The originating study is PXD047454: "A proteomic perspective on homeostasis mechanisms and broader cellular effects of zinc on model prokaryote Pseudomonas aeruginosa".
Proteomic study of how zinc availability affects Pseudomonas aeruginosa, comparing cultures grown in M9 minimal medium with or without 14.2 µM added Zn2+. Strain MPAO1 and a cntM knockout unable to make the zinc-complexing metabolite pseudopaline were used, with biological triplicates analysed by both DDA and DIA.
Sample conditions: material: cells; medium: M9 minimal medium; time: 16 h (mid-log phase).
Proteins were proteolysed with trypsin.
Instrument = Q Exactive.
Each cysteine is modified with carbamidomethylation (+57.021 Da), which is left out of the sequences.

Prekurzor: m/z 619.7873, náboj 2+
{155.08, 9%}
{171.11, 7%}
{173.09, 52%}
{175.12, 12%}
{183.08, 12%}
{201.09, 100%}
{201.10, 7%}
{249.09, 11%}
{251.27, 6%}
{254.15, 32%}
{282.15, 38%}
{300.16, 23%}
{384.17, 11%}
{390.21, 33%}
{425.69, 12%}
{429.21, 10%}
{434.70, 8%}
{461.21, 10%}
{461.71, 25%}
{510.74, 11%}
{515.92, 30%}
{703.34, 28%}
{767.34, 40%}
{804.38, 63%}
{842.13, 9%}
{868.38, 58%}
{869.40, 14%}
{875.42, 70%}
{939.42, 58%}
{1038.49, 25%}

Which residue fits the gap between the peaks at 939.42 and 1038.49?
With a residue mass of 99.07, valine (V) matches the gap of 99.07.

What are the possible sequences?
EAVATM[Oxidation]TESQR
Posterior probability: 99%

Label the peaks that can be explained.
171.11 is AV internal; 173.09 is a2; 175.12 is y1; 183.08 is b2-H2O; 201.09 is b2; 249.09 is TM[Oxidation] internal; 282.15 is b3-H2O; 300.16 is b3; 384.17 is y6^2+; 390.21 is y3; 425.69 is y7-H2O^2+; 434.70 is y7^2+; 461.21 is y8-H2O^2+; 510.74 is y9-H2O^2+; 703.34 is y6-CH4SO; 767.34 is y6; 804.38 is y7-CH4SO; 868.38 is y7; 875.42 is y8-CH4SO; 939.42 is y8; 1038.49 is y9

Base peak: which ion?
The identity of the m/z 201.09 peak is b2: the first 2 residues (EA), charge 1+.